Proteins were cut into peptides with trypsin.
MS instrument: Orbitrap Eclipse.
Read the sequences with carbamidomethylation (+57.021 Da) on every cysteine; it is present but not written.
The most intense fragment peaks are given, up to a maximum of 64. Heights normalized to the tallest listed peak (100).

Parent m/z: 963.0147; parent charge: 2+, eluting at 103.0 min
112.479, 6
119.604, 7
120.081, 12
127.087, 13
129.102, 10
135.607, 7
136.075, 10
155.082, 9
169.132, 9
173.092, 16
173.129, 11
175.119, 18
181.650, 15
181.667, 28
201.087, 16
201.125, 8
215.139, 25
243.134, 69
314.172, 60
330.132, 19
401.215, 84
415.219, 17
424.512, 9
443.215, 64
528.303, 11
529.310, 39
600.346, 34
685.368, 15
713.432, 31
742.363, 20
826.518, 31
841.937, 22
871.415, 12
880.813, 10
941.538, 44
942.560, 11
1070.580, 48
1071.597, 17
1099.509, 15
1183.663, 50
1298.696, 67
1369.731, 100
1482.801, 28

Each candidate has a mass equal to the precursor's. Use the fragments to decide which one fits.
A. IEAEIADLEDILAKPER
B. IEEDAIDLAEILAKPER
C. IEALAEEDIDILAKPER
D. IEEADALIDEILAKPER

Pick A, IEAEIADLEDILAKPER.

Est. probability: 99%
Peak identities: 173.092 int EA-CO, 175.119 y1+, 201.087 int EA, 215.139 a2+, 243.134 b2+, 314.172 b3+, 330.132 int EAE, 401.215 y3+, 415.219 a4+, 443.215 b4+, 529.310 y4+, 600.346 y5+, 685.368 y12++, 713.432 y6+, 742.363 b7+, 826.518 y7+, 841.937 y15++, 941.538 y8+, 1070.580 y9+, 1099.509 b10+, 1183.663 y10+, 1298.696 y11+, 1369.731 y12+, 1482.801 y13+